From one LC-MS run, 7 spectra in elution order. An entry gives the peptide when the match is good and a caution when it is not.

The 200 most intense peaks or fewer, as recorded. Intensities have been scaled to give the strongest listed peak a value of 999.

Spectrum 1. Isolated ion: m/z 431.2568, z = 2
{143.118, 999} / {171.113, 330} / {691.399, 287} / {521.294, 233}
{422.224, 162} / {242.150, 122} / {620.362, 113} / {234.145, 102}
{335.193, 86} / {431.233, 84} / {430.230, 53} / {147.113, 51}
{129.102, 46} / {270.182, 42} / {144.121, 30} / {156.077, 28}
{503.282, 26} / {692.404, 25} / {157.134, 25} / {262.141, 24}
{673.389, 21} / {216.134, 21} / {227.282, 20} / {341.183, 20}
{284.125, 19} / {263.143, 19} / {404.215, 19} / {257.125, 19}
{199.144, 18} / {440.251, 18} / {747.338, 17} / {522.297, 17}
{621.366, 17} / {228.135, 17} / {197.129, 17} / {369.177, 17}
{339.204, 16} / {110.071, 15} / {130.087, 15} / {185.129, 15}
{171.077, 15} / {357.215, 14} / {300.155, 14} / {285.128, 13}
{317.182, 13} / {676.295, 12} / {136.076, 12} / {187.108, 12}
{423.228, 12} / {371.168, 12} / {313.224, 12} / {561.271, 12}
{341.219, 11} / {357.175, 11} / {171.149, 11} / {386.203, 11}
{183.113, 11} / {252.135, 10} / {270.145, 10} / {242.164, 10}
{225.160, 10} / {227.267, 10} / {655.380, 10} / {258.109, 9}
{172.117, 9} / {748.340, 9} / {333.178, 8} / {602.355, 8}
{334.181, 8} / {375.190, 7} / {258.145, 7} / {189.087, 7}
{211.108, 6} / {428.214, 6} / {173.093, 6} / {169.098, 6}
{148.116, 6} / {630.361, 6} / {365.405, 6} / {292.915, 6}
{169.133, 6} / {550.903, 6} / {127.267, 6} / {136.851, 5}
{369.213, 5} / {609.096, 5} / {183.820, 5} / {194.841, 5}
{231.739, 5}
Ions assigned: 143.12 a2; 171.11 b2; 691.40 y7; 521.29 y5; 422.22 y4; 242.15 b3; 620.36 y6; 234.15 y2; 335.19 y3; 147.11 y1; 129.10 y1-H2O; 270.18 int. AVV; 144.12 a2 iso1; 503.28 y5-H2O; 692.40 y7 iso1; 157.13 int. IA-CO; 673.39 y7-H2O; 216.13 y2-H2O; 404.22 y4-H2O; 199.14 int. VV; 522.30 y5 iso1; 621.37 y6 iso1; 130.09 y1-NH3; 185.13 int. IA; 171.08 int. ST-H2O; 357.22 int. AVVS; 317.18 y3-H2O; 187.11 int. VS; 423.23 y4 iso1; 313.22 a4; 341.22 b4; 171.15 int. VV-CO; 172.12 b2 iso1; 602.36 y6-H2O; 375.19 int. VSTS; 189.09 int. ST; 169.10 int. VS-H2O; 148.12 y1 iso1
Suggested sequence: GIAVVSTSK (99%)
Peptide ends: one end was not made by the enzyme
Order taken from the database: G1-I2

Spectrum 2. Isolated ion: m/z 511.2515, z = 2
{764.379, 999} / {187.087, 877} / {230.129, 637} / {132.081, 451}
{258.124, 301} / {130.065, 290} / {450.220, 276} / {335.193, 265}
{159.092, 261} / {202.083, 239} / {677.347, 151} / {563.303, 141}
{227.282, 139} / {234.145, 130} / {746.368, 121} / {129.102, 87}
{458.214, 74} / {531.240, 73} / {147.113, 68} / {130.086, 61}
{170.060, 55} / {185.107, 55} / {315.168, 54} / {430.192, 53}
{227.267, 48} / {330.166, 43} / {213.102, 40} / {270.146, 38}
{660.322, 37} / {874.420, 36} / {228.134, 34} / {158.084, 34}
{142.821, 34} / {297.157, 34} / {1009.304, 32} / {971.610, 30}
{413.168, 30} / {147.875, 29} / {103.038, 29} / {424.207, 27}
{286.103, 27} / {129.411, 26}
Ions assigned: 764.38 y7; 230.13 a2; 258.12 b2; 450.22 y4; 335.19 y3; 159.09 Imm-W; 202.08 int. SN; 677.35 y6; 563.30 y5; 234.15 y2; 746.37 y7-H2O; 129.10 y1-H2O; 147.11 y1; 130.09 y1-NH3; 315.17 int. SNI; 430.19 int. SNID; 330.17 int. IDT; 660.32 y6-NH3; 228.13 int. NI; 297.16 int. SNI-H2O
Suggested sequence: AWSNIDTSK (99%)
Peptide ends: one end was not made by the enzyme
Order taken from the database: A1-W2

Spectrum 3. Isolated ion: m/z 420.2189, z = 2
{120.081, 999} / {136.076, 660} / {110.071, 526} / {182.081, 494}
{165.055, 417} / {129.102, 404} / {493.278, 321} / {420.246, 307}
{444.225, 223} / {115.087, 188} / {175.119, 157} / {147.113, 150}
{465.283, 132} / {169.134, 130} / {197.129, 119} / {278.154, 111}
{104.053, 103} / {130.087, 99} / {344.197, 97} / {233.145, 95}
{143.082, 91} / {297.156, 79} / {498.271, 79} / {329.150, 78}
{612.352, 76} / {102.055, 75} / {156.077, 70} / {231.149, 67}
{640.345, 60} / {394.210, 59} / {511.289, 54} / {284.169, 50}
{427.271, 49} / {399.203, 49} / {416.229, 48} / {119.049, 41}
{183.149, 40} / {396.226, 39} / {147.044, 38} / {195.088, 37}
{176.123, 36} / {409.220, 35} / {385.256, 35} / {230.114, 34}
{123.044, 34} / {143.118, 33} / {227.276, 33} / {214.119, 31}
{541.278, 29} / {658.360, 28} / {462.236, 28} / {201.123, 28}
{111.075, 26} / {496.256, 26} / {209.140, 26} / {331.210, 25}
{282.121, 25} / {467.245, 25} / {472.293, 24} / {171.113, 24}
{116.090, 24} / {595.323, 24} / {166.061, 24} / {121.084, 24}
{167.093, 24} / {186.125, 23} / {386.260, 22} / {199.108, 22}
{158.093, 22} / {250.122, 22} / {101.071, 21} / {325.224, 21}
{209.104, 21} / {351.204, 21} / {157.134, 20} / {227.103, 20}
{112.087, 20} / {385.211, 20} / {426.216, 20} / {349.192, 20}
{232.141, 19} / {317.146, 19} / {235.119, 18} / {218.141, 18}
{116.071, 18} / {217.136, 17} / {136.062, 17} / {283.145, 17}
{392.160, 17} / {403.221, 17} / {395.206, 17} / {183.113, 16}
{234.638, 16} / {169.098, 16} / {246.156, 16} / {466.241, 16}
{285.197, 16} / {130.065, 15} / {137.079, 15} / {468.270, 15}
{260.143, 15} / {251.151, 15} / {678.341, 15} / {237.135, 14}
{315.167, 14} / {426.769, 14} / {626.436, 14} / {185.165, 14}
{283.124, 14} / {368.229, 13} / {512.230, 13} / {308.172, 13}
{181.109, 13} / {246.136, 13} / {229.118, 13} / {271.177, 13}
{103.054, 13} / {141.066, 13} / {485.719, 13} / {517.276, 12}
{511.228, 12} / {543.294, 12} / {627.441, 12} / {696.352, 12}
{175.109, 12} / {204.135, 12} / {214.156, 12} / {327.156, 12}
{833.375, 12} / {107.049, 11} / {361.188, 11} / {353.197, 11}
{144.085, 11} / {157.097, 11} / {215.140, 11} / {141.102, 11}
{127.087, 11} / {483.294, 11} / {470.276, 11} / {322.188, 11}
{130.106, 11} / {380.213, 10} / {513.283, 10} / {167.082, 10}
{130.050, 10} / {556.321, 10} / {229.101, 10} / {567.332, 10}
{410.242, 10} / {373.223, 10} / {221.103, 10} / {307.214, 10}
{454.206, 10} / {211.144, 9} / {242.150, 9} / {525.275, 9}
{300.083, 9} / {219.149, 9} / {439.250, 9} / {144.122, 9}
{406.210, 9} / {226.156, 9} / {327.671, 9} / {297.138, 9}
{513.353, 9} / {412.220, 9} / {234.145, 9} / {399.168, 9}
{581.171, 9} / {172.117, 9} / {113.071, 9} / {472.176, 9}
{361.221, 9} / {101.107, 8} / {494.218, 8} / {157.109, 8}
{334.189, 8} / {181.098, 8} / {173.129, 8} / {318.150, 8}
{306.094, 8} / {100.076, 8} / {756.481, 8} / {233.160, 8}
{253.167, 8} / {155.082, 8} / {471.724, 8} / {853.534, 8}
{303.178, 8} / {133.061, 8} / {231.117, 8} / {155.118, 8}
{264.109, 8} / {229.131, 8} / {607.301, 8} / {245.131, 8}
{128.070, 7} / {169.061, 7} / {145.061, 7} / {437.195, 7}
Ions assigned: 120.08 Imm-F; 136.08 Imm-Y; 182.08 y1; 493.28 b5-H2O; 344.20 int. PVF; 297.16 b3-H2O; 329.15 y2; 102.06 a1; 640.35 b6-H2O; 394.21 b4-H2O; 511.29 b5; 658.36 b6; 472.29 int. KPVF; 121.08 Imm-F iso1; 325.22 int. KPV; 137.08 Imm-Y iso1; 315.17 b3; 483.29 a5; 525.28 y4; 412.22 b4; 101.11 Imm-K; 169.06 b2-H2O
Suggested sequence: EGKPVFY (70%)

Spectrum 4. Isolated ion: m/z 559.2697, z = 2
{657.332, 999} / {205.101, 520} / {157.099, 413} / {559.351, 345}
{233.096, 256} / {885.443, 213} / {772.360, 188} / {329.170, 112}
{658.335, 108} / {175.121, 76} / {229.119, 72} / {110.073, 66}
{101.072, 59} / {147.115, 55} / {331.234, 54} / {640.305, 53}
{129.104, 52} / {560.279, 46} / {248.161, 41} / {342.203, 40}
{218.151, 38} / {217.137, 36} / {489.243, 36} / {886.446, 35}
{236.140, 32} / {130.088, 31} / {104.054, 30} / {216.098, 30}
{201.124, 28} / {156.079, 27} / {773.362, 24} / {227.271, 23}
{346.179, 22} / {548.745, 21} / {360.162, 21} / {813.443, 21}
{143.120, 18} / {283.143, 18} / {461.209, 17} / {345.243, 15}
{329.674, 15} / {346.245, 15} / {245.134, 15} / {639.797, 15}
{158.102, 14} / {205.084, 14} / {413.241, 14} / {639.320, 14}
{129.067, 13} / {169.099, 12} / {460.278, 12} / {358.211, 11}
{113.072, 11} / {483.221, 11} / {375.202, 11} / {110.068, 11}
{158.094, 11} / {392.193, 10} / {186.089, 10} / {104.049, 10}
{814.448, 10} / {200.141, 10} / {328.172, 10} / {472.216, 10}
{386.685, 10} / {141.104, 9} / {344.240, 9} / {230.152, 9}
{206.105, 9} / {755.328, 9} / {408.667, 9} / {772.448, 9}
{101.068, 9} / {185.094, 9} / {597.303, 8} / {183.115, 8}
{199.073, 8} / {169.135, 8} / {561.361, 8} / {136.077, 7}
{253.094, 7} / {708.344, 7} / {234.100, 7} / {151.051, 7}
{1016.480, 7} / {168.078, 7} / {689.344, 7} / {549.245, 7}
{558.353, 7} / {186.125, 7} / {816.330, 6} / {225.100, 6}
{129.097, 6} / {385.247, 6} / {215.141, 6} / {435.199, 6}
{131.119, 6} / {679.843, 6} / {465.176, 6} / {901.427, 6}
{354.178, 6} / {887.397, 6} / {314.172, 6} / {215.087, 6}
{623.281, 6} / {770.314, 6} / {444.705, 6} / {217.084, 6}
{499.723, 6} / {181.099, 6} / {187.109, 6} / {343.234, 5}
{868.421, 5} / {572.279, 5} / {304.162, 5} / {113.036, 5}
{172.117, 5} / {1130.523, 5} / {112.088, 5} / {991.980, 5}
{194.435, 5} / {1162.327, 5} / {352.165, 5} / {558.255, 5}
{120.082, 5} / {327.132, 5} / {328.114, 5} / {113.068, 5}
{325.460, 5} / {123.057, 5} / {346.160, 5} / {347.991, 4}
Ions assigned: 657.33 y6; 205.10 a2; 233.10 b2; 885.44 y8; 772.36 y7; 329.17 y6++; 658.34 y6 iso1; 175.12 y1; 229.12 int. LD; 640.31 y6-NH3; 217.14 int. ML-CO; 489.24 y4; 886.45 y8 iso1; 104.05 Imm-M; 201.12 int. LD-CO; 773.36 y7 iso1; 346.18 b3; 360.16 int. MLD; 283.14 int. PAN; 461.21 b4; 329.67 y6++ iso1; 245.13 int. ML; 639.32 y6-H2O; 169.10 int. PA; 483.22 int. PANAE; 375.20 y3; 158.09 y1-NH3; 186.09 int. AN; 328.17 b3-H2O; 472.22 y4-NH3; 386.69 y7++; 141.10 int. PA-CO; 206.11 a2 iso1; 755.33 y7-NH3; 234.10 b2 iso1; 1016.48 y9; 354.18 int. PANA; 215.09 b2-H2O; 868.42 y8-NH3; 304.16 y2; 112.09 Imm-R-NH3
Suggested sequence: TMLDPANAER (99%)
Peptide ends: one end was not made by the enzyme
Order taken from the database: P5-A6

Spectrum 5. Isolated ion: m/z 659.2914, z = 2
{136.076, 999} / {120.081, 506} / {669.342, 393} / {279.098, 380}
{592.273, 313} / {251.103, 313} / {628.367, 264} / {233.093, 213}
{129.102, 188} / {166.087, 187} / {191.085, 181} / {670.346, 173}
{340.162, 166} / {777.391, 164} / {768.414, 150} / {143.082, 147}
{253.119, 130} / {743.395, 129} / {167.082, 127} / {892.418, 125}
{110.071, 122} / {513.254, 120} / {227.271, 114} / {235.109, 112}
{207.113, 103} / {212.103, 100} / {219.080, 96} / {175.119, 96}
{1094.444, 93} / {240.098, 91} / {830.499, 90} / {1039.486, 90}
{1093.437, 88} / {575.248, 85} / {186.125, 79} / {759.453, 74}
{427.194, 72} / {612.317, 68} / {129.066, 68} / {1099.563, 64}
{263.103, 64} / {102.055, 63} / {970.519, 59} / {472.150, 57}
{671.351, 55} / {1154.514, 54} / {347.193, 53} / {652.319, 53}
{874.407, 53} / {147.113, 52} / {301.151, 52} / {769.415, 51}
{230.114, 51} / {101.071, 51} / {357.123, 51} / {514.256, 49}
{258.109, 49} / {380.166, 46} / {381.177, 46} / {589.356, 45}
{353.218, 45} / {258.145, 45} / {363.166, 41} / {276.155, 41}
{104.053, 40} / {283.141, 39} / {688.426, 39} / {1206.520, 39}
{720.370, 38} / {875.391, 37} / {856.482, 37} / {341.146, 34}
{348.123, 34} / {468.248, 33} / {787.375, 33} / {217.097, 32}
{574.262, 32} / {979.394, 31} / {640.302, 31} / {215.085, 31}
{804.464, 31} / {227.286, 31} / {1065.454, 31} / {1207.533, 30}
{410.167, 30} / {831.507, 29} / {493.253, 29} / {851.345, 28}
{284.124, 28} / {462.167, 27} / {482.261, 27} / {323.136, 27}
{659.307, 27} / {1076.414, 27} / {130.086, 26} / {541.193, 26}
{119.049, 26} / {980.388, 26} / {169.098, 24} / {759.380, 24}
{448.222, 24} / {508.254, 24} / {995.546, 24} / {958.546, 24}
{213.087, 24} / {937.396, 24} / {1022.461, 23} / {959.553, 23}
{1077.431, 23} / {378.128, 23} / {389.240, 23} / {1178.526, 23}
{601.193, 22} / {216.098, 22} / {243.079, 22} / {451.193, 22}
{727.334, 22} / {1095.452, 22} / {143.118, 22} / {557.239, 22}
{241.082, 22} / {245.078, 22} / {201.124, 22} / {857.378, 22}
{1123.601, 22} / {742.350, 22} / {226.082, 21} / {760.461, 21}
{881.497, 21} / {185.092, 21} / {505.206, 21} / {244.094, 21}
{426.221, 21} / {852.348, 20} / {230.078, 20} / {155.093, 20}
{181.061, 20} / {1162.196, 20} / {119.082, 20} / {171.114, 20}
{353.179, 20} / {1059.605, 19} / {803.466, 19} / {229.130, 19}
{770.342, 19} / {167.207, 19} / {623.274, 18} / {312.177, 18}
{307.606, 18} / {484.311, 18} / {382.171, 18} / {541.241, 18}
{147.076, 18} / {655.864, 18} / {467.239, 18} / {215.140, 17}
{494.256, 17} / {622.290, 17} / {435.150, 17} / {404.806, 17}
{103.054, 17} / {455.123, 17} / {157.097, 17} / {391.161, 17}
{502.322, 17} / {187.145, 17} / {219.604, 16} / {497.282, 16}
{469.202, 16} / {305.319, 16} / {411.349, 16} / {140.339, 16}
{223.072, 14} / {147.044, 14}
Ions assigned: 136.08 Imm-Y; 120.08 Imm-F; 279.10 b2; 592.27 y5; 251.10 a2; 166.09 y1; 340.16 int. PNQ; 777.39 y7; 253.12 y2; 892.42 y8; 235.11 y2-H2O; 212.10 int. PN; 1039.49 y9; 575.25 y5-NH3; 186.13 int. GK; 427.19 int. PNQS; 263.10 int. DF; 1154.51 y10; 874.41 y8-H2O; 301.15 int. DGK; 101.07 Imm-Q; 381.18 y3; 363.17 y3-H2O; 720.37 y6; 875.39 y8-NH3; 574.26 y5-H2O; 541.19 b4; 759.38 y7-H2O; 448.22 int. FDGK; 1022.46 y9-NH3; 378.13 int. DFD; 216.10 int. QS; 435.15 int. DFDG; 469.20 b8++
Suggested sequence: YDFDGKPNQSF (99%)
Peptide ends: one end was not made by the enzyme
Order taken from the database: P7-N8

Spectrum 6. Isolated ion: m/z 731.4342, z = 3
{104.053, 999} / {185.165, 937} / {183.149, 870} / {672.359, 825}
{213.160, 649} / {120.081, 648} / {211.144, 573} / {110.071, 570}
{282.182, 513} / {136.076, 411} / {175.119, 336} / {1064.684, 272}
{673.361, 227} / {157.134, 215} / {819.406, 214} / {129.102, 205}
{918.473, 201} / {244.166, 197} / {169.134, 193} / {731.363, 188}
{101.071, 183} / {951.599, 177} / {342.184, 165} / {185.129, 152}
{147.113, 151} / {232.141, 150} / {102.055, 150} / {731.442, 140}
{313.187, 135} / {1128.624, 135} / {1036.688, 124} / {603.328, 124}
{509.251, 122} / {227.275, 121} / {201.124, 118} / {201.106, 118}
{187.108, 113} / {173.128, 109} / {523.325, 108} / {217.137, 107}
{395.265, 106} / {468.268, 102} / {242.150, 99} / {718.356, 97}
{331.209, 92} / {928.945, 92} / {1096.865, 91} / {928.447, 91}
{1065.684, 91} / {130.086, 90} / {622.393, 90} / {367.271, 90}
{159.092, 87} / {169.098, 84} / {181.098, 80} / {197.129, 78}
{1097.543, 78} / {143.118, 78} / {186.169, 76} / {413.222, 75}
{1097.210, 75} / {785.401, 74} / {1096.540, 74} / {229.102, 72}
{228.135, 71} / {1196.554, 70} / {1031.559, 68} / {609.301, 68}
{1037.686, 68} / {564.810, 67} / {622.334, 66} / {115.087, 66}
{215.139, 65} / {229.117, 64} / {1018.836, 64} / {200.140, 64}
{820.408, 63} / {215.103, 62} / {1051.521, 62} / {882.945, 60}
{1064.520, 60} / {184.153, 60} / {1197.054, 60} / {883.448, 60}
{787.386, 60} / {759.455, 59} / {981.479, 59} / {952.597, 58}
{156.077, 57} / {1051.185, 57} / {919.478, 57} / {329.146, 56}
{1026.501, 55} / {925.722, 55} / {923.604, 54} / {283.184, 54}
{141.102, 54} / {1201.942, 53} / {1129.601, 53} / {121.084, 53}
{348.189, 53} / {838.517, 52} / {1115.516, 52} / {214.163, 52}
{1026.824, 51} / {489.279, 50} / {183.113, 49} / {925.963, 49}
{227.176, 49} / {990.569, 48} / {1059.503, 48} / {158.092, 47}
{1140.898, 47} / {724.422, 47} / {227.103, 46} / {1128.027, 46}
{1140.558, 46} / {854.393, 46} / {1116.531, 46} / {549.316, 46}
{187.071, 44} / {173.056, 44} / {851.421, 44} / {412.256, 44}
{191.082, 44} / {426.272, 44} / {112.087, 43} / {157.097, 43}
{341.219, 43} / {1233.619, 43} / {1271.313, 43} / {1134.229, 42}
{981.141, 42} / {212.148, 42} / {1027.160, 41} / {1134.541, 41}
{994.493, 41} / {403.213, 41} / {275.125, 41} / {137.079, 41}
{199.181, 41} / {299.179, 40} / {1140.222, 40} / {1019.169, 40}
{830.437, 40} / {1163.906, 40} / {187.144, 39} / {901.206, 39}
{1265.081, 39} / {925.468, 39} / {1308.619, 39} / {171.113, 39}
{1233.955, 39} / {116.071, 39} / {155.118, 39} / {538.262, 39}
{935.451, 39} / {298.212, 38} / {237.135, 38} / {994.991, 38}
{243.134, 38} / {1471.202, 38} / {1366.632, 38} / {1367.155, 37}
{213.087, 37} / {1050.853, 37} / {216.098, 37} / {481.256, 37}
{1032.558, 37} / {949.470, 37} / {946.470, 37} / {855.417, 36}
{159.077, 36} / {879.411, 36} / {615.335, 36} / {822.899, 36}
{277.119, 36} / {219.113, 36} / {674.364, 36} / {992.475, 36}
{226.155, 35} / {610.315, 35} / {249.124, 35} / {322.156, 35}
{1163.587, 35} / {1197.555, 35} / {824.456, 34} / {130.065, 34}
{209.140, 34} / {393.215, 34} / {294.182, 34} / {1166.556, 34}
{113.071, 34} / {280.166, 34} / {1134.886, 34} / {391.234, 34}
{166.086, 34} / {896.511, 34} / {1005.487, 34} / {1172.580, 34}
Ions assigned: 104.05 Imm-M; 185.17 a2; 213.16 b2; 175.12 y1; 1064.68 b10; 819.41 y7; 918.47 y8; 951.60 b9; 342.18 int. LPM; 1036.69 a10; 603.33 y5; 718.36 y6; 1065.68 b10 iso1; 186.17 a2 iso1; 1031.56 y9; 1037.69 a10 iso1; 564.81 y10++; 820.41 y7 iso1; 952.60 b9 iso1; 919.48 y8 iso1; 923.60 a9; 838.52 b8; 214.16 b2 iso1; 990.57 y18++; 158.09 y1-NH3; 112.09 Imm-R-NH3; 403.21 y3; 1032.56 y9 iso1
Suggested sequence: VLTLRPTGLLPLVTDSLPMR (99%)
Peptide ends: one end was not made by the enzyme
Order taken from the database: V1-L2, T3-G8, S16-L17, P18-M19

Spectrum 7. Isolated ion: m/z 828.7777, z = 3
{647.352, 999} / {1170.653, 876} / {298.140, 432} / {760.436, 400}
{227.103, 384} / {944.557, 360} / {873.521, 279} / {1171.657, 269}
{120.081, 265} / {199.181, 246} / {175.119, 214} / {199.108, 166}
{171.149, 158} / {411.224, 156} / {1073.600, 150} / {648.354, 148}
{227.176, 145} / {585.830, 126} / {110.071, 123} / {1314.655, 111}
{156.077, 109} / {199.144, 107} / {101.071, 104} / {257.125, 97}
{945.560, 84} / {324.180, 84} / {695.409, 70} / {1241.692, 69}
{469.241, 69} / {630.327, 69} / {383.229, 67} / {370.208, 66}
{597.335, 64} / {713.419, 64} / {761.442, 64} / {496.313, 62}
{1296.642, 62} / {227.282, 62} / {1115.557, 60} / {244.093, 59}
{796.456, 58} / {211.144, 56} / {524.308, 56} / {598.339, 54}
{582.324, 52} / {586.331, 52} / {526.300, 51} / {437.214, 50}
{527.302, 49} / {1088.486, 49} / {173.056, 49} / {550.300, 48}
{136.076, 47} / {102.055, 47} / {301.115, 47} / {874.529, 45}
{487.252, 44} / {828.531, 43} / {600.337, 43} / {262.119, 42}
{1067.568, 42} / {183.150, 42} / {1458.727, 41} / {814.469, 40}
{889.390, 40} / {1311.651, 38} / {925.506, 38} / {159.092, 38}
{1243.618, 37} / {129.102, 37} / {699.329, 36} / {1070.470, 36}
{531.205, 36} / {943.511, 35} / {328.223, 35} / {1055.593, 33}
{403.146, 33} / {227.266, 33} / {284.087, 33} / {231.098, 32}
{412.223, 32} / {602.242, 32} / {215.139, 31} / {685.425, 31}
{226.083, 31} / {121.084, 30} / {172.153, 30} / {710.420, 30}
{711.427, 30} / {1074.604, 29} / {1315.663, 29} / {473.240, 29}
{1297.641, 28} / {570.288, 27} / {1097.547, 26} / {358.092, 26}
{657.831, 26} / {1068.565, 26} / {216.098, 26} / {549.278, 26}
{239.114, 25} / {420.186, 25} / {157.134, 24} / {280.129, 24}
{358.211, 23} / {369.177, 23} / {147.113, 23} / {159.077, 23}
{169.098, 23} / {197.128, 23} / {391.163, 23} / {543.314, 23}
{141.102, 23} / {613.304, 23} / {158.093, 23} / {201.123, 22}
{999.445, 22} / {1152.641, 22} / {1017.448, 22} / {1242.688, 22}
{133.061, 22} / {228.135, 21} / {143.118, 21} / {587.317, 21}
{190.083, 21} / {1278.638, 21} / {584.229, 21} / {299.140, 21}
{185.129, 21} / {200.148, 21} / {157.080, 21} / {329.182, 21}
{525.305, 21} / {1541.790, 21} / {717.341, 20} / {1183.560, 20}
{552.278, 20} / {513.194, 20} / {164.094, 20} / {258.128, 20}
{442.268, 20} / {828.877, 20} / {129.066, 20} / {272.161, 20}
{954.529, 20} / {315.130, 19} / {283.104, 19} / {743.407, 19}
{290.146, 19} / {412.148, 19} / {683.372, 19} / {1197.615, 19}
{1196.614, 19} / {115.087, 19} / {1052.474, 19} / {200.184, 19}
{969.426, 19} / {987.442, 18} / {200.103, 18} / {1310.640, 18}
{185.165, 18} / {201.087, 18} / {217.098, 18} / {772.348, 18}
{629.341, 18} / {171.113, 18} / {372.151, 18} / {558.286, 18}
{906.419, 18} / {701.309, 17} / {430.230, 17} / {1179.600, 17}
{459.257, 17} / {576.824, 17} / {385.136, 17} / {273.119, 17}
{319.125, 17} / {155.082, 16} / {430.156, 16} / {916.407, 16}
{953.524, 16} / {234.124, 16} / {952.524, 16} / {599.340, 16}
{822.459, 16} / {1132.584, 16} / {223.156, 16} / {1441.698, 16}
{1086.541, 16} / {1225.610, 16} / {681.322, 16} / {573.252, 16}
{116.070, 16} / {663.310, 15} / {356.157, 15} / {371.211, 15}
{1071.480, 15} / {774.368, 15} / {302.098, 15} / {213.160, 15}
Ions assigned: 647.35 y5; 1170.65 y10; 298.14 int. APE; 760.44 y6; 227.10 int. PE; 944.56 y8; 873.52 y7; 1171.66 y10 iso1; 120.08 Imm-F; 199.18 a2; 175.12 y1; 199.11 int. PE-CO; 411.22 int. PEAL; 1073.60 y9; 648.35 y5 iso1; 227.18 b2; 585.83 y10++; 1314.66 b14; 101.07 Imm-Q; 945.56 y8 iso1; 324.18 y5++; 695.41 b8-H2O; 1241.69 y11; 630.33 y5-NH3; 713.42 b8; 761.44 y6 iso1; 1296.64 b14-H2O; 1115.56 b12; 244.09 int. DQ; 796.46 b9-H2O; 211.14 int. LP; 524.31 int. PEALL; 582.32 b7-H2O; 586.33 y10++ iso1; 437.21 y3; 173.06 int. GD; 550.30 y4; 102.06 Imm-E; 301.12 int. GDQ; 874.53 y7 iso1; 600.34 b7; 183.15 int. LP-CO; 814.47 b9; 925.51 b10-H2O; 1243.62 b13; 943.51 b10; 328.22 b3; 1055.59 y9-H2O; 403.15 int. TEGD; 284.09 int. EGD-H2O; 231.10 int. TE; 215.14 int. IT; 685.43 a8; 121.08 Imm-F iso1; 1074.60 y9 iso1; 1315.66 b14 iso1; 473.24 int. PLFD; 1297.64 b14-H2O iso1; 1097.55 b12-H2O; 216.10 int. TGG; 420.19 y3-NH3; 157.13 int. AL-CO; 280.13 int. APE-H2O; 358.21 int. PLF; 369.18 int. APEA; 159.08 int. TG; 169.10 int. AP; 197.13 int. IT-H2O; 543.31 b6; 141.10 int. AP-CO; 158.09 y1-NH3; 1152.64 y10-H2O; 1242.69 y11 iso1; 143.12 int. GL-CO; 185.13 int. AL; 329.18 int. ITGG; 1541.79 y14; 442.27 b5; 272.16 int. ITG; 315.13 int. DQA; 743.41 y6-NH3; 290.15 y2; 200.18 a2 iso1; 200.10 int. QA; 201.09 int. EA; 629.34 y5-H2O; 171.11 int. GL; 372.15 int. GDQA; 576.82 y10-H2O++; 273.12 y2-NH3; 430.16 int. EGDQ; 1225.61 b13-H2O; 302.10 int. EGD
Suggested sequence: LITGGTGLTEGDQAPEALLPLFDR (90%)
Peptide ends: one end was not made by the enzyme
Order taken from the database: G11-D12

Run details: Proteolysis was carried out with trypsin. Tandem mass spectra were obtained by HCD.